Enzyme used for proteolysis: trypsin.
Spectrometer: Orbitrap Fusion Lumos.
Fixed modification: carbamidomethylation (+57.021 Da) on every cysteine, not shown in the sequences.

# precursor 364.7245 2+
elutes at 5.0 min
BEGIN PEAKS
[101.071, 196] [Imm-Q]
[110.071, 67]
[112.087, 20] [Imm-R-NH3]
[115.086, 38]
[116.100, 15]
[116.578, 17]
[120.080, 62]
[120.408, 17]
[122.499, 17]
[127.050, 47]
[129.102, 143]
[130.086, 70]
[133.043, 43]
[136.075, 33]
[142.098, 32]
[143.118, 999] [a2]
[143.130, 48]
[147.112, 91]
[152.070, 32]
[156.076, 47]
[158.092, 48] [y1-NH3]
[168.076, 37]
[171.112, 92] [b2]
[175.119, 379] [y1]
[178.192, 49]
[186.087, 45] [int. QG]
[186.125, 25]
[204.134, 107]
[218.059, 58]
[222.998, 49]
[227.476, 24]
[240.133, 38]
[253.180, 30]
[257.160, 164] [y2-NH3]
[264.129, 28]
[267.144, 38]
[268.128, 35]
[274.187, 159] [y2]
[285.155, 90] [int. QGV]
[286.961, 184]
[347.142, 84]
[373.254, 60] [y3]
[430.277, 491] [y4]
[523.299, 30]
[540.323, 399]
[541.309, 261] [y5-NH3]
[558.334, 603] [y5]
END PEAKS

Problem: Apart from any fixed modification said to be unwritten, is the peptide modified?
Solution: No modifications to list.

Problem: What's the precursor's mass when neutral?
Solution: 727.434 Da, i.e. (m/z − 1.00728) × 2.

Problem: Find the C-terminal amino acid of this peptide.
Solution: Arginine (R)

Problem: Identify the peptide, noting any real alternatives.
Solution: GIQGVVR
Conf.: fairly high
Next best: GLQGVVR (very low)
Leucine and isoleucine cannot be told apart here.

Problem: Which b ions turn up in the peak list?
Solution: b2.

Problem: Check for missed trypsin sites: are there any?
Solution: Zero missed sites.

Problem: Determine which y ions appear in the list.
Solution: y1, y2, y3, y4 and y5.